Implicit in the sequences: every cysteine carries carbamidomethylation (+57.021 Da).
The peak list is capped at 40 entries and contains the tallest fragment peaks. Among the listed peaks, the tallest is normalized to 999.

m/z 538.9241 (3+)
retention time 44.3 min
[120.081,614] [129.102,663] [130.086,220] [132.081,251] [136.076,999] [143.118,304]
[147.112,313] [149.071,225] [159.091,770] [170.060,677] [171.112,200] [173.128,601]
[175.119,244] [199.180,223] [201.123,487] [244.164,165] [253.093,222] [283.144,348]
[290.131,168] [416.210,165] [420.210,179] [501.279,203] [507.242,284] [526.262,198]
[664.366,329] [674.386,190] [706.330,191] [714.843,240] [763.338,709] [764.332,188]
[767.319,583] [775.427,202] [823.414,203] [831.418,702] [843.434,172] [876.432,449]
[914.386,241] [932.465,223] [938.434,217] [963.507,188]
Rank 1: WMVEHTPNLSGTDK [90%]
Mods: none
Formula: C70H107N19O23S
Theoretical neutral mass: 1613.7508 Da
Precursor error: -0.2 ppm
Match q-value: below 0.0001
Taxon: Nasonia vitripennis
Observed mass: 1613.750 Da
Assigned peaks: 147.112 y1; 420.210 y4; 507.242 y5; 831.418 y8; 416.210 y8(2+); 932.465 y9; 714.843 y13(2+); 129.102 y1-H2O; 130.086 y1-NH3; 526.262 y10-H2O(2+); 706.330 y13-NH3(2+); 290.131 a2; 159.091 immonium W

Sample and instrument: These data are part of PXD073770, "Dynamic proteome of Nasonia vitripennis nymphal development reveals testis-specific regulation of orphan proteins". Organism(s): Nasonia vitripennis. Digestion: trypsin. The mass spectrometer was Q Exactive HF.